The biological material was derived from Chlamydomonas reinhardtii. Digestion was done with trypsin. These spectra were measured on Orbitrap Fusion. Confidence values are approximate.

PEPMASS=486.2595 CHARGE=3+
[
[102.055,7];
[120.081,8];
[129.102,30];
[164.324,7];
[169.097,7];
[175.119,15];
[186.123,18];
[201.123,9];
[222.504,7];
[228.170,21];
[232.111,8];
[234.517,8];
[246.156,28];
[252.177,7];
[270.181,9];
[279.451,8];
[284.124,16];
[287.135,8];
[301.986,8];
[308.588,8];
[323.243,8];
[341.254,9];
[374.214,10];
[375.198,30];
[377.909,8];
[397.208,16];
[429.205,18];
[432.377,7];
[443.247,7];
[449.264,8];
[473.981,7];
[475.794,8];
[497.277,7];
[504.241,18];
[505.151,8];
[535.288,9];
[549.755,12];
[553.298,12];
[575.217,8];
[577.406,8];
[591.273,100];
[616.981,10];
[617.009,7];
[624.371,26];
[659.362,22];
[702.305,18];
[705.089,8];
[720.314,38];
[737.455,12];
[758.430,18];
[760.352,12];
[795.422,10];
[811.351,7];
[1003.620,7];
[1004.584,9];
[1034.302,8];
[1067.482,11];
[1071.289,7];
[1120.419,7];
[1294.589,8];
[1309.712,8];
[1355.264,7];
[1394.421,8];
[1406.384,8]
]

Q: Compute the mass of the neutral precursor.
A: 1455.757 Da, obtained as 3 × (m/z − 1.00728).

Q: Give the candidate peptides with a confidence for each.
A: VKLPADLESEEAR [99%]

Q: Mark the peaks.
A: 102.06 imm(E); 169.10 int PA; 175.12 y1; 228.17 b2; 246.16 y2; 284.12 int PAD; 287.14 y5-H2O++; 323.24 b3-H2O; 341.25 b3; 375.20 y3; 397.21 int LPAD; 504.24 y4; 549.76 y10-H2O++; 591.27 y5; 624.37 b6; 702.31 y6-H2O; 720.31 y6; 737.46 b7

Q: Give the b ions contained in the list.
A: b2, b3, b6 and b7.